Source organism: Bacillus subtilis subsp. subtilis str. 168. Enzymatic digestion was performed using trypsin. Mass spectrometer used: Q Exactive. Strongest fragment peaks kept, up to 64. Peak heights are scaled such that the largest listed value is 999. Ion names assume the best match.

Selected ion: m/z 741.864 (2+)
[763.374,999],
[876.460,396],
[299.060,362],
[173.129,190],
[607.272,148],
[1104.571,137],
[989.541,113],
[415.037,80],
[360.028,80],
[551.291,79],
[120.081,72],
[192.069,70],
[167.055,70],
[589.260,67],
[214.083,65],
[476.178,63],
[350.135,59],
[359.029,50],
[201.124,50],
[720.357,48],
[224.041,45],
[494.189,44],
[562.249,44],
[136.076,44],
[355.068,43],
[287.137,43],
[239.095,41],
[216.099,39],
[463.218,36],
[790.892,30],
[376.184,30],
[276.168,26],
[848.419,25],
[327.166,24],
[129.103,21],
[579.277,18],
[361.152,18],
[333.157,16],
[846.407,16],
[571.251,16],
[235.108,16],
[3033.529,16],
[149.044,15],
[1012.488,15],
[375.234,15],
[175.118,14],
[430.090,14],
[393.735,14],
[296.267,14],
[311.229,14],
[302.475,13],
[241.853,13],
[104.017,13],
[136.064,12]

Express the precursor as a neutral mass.
It is 1481.713 Da, since (m/z − 1.00728) × 2 gives that value.

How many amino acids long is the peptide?
Peptide length = 13 residues.

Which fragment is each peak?
175.118 [y1], 276.168 [y2], 551.291 [y4], 763.374 [y6], 876.460 [y7], 989.541 [y8], 1104.571 [y9], 494.189 [b5], 607.272 [b6], 720.357 [b7], 214.083 [b3-H2O], 361.152 [b4-H2O], 476.178 [b5-H2O], 589.260 [b6-H2O], 579.277 [a6], 235.108 [int. SF], 350.135 [int. SFD], 376.184 [int. FDI], 463.218 [int. SFDI], 120.081 [F immonium]

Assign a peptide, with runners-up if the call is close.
{"GSSFDIIPDFQTR": "99%"}

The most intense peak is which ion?
The ion observed at m/z 763.374 is y6. It represents the last 6 residues (PDFQTR), charge 1+.